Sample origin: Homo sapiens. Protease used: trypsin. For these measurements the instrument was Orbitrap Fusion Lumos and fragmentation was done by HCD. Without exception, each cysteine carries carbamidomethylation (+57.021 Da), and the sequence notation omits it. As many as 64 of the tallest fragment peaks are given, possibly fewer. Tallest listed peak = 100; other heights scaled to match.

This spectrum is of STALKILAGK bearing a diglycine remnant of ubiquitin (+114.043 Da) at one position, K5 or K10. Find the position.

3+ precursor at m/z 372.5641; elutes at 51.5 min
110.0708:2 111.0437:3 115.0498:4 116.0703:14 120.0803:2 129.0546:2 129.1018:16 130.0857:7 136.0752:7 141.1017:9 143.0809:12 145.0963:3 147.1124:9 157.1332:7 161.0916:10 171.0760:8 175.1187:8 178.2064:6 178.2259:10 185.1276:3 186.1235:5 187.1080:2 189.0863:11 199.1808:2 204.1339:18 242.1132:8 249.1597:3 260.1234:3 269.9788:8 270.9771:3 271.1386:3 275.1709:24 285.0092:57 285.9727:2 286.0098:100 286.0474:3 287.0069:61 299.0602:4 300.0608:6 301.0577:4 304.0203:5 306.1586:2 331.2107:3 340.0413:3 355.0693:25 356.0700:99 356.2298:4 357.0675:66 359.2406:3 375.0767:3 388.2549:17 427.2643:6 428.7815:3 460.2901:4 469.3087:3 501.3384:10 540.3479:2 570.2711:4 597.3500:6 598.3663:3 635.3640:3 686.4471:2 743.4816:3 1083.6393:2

Evidence: y(2) at 204.1339, y(3) at 275.1709 and y(4) at 388.2549. Fits K5. Does not fit K10. The modified site is K5, giving STALK(gg)ILAGK.

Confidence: confident, 99%
Peaks accounted for: y(1)-H2O = 129.1018, y(1)-NH3 = 130.0857, y(1) = 147.1124, a(2) = 161.0916, b(2)-H2O = 171.0760, y(2)-H2O = 186.1235, y(2)-NH3 = 187.1080, b(2) = 189.0863, y(2) = 204.1339, b(3)-H2O = 242.1132, b(3) = 260.1234, y(3) = 275.1709, y(4) = 388.2549, y(7)^2 = 428.7815, y(5) = 501.3384, y(6) = 743.4816